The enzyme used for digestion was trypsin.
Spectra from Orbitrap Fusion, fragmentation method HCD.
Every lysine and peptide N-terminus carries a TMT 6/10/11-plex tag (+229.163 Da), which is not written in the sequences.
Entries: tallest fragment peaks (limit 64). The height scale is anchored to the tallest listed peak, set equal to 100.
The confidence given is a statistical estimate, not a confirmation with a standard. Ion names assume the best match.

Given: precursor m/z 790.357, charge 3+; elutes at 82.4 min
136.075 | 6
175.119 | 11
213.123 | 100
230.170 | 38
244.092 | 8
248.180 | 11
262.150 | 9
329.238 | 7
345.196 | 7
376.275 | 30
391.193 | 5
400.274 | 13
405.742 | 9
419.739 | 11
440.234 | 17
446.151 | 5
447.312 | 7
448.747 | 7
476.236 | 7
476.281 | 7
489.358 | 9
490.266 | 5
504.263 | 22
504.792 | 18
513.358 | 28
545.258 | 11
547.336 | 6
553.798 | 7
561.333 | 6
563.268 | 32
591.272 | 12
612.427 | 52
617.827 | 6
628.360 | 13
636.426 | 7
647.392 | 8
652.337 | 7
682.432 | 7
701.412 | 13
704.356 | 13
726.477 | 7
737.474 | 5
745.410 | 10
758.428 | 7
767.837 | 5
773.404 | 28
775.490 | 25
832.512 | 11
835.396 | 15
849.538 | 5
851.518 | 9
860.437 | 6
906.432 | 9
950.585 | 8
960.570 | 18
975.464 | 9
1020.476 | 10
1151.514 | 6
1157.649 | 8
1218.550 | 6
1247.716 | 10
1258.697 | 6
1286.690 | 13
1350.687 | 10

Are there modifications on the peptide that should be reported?
Modifications to report: none.

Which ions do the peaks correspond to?
y1 175.12 | y2 262.15 | y3 391.19 | y5 591.27 | y6 704.36 | y7 835.40 | y8 906.43 | y9 1020.48 | y10 1151.51 | b1 345.20 | b2 476.24 | b3 563.27 | b5 773.40 | b6 860.44 | b7 975.46 | b9 1218.55 | b3-H2O 545.26 | a5 745.41 | int SDQD 446.15 | cleaved tag 230.17

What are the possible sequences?
1) DMSPISDQDMNAMLAEESR	0.99

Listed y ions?
y1, y2, y3, y5, y6, y7, y8, y9 and y10.